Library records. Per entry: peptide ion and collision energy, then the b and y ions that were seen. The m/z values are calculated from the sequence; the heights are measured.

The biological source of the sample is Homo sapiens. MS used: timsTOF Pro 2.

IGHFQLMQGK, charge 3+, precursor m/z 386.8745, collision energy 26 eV
332.193 [623](y3) 455.240 [79](b4) 463.233 [1000](y4)
523.266 [351](y9^2+) 576.317 [746](y5) 583.299 [175](b5)
704.376 [404](y6) 851.444 [544](y7)

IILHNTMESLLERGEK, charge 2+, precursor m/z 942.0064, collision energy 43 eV
340.259 [494](b3) 477.318 [450](b4) 692.409 [494](b6)
731.405 [703](y6) 823.449 [890](b7) 931.521 [1000](y8)
1191.604 [439](y10)

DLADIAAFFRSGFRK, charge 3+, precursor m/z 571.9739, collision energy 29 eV
229.118 [213](b2) 300.155 [279](b3) 415.182 [238](b4)
449.256 [307](y7^2+) 522.791 [256](y8^2+) 558.309 [233](y9^2+)
593.828 [318](y10^2+) 594.336 [211](y5) 650.370 [398](y11^2+)
707.883 [364](y12^2+) 743.402 [1000](y13^2+) 897.505 [21](y7)

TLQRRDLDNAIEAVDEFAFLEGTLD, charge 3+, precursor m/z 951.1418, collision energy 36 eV
247.129 [686](y2) 405.198 [442](y4) 534.241 [378](y5)
647.325 [634](y6) 648.855 [680](b11^2+) 713.376 [558](b12^2+)
748.894 [628](b13^2+) 794.393 [535](y7) 798.429 [1000](b14^2+)
865.430 [756](y8) 920.463 [326](b16^2+) 993.998 [610](b17^2+)
998.538 [488](b8) 1012.499 [390](y9) 1029.516 [436](b18^2+)
1103.050 [494](b19^2+) 1159.592 [756](b20^2+) 1224.114 [442](b21^2+)
1252.624 [448](b22^2+) 1256.568 [233](y11) 1303.148 [564](b23^2+)
1355.637 [262](y12) 1375.685 [552](y24^2+) 1555.716 [326](y14)

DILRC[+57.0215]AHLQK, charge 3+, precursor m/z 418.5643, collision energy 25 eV
298.679 [406](y5^2+) 433.719 [490](b7^2+) 456.745 [402](y7^2+)
490.261 [636](b8^2+) 498.303 [264](b4) 513.287 [1000](y8^2+)
554.290 [364](b9^2+) 569.829 [360](y9^2+) 729.371 [245](b6)
866.430 [241](b7) 979.514 [253](b8)

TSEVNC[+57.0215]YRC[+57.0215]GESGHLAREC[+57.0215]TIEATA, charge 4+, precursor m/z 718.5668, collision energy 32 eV
191.103 [262](y2) 262.140 [231](y3) 318.130 [512](b3)
391.182 [312](y4) 417.198 [274](b4) 504.266 [190](y5)
505.722 [272](b8^2+) 531.241 [151](b5) 585.737 [373](b9^2+)
605.314 [240](y6) 686.338 [168](y12^2+) 691.272 [132](b6)
722.285 [139](b12^2+) 758.365 [262](y14^2+) 765.345 [392](y7)
819.325 [310](b14^2+) 851.397 [276](y16^2+) 875.867 [341](b15^2+)
894.387 [1000](y8) 931.412 [137](y17^2+) 989.436 [209](b17^2+)
1050.488 [195](y9) 1090.994 [228](y19^2+) 1121.526 [176](y10)
1133.973 [296](b19^2+) 1171.010 [178](y20^2+) 1184.497 [267](b20^2+)
1228.031 [125](y21^2+) 1241.039 [356](b21^2+) 1305.560 [180](b22^2+)
1341.079 [231](b23^2+) 1342.087 [192](y23^2+) 1356.531 [48](b11)
1443.563 [48](b12)

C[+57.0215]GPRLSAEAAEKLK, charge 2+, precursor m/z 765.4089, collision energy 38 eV
388.292 [698](y3) 659.409 [828](y6) 871.409 [379](b8)
942.446 [1000](b9) 1013.483 [629](b10) 1142.526 [526](b11)
1270.621 [440](b12)

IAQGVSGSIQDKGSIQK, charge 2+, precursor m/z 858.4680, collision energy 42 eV
313.187 [777](b3) 370.208 [754](b4) 388.255 [723](y3)
469.277 [554](b5) 532.309 [654](y5) 556.309 [715](b6)
613.330 [323](b7) 660.404 [1000](y6) 700.362 [423](b8)
775.431 [562](y7) 903.489 [623](y8) 941.505 [315](b10)
1056.532 [446](b11) 1103.605 [400](y10) 1160.627 [823](y11)
1184.627 [692](b12) 1247.659 [769](y12) 1328.680 [569](b14)
1346.727 [692](y13) 1403.749 [546](y14) 1441.765 [861](b15)

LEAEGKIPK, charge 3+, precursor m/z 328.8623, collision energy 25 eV
244.166 [718](y2) 336.208 [648](y6^2+) 357.250 [425](y3)
371.727 [1000](y7^2+) 485.345 [151](y4) 500.235 [351](b5)
542.366 [498](y5) 628.330 [390](b6) 671.409 [220](y6)
742.446 [193](y7)

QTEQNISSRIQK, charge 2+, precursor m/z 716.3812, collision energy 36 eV
230.114 [64](b2) 359.156 [857](b3) 388.255 [529](y3)
601.258 [614](b5) 631.389 [407](y5) 714.342 [500](b6)
718.421 [1000](y6) 831.505 [450](y7) 888.406 [579](b8)
945.548 [379](y8) 1073.606 [607](y9) 1157.591 [186](b10)
1202.649 [143](y10)

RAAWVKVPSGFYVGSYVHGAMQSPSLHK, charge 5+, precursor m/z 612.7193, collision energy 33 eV
284.172 [587](y2) 291.174 [796](y5^2+) 334.690 [881](y6^2+)
484.288 [520](y4) 498.293 [791](b9^2+) 526.804 [497](b10^2+)
581.341 [520](y5) 584.330 [418](b5) 596.798 [475](y11^2+)
600.338 [1000](b11^2+) 646.332 [429](y12^2+) 668.373 [769](y6)
681.870 [554](b12^2+) 712.425 [475](b6) 731.404 [734](b13^2+)
759.914 [480](b14^2+) 771.380 [153](y14^2+) 796.431 [384](y7)
799.891 [650](y15^2+) 811.494 [627](b7) 849.425 [813](y16^2+)
927.472 [311](y8) 934.496 [587](b17^2+) 1052.600 [497](b10)
1055.530 [774](y10) 1192.589 [367](y11) 1291.658 [316](y12)
1362.732 [282](b12)

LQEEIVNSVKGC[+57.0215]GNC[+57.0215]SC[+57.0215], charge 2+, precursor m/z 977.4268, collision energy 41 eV
266.081 [248](y2) 371.193 [588](b3) 500.235 [471](b4)
540.154 [588](y4) 597.176 [346](y5) 613.319 [556](b5)
712.388 [412](b6) 814.228 [516](y7) 826.430 [569](b7)
913.463 [980](b8) 942.323 [582](y8) 1012.531 [621](b9)
1041.391 [497](y9) 1128.423 [621](y10) 1140.626 [1000](b10)
1242.466 [268](y11) 1357.678 [405](b12)

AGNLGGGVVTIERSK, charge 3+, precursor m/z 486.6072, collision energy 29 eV
234.145 [183](y2) 243.109 [256](b3) 356.193 [212](b4)
367.214 [183](y6^2+) 390.246 [166](y3) 413.214 [158](b5)
416.748 [23](y7^2+) 466.282 [311](y8^2+) 494.793 [265](y9^2+)
519.289 [307](y4) 523.304 [355](y10^2+) 551.814 [595](y11^2+)
608.356 [286](y12^2+) 632.373 [279](y5) 665.378 [301](y13^2+)
693.889 [88](y14^2+) 733.420 [1000](y6) 832.489 [830](y7)
931.557 [95](y8) 988.579 [179](y9) 1045.600 [160](y10)
1102.621 [305](y11)

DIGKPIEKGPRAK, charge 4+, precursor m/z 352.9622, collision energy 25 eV
393.235 [1000](y7^2+) 449.777 [874](y8^2+) 471.304 [573](y4)
498.303 [680](y9^2+) 528.325 [760](y5) 656.420 [740](y6)
785.463 [667](y7) 881.509 [660](b8) 898.547 [280](y8)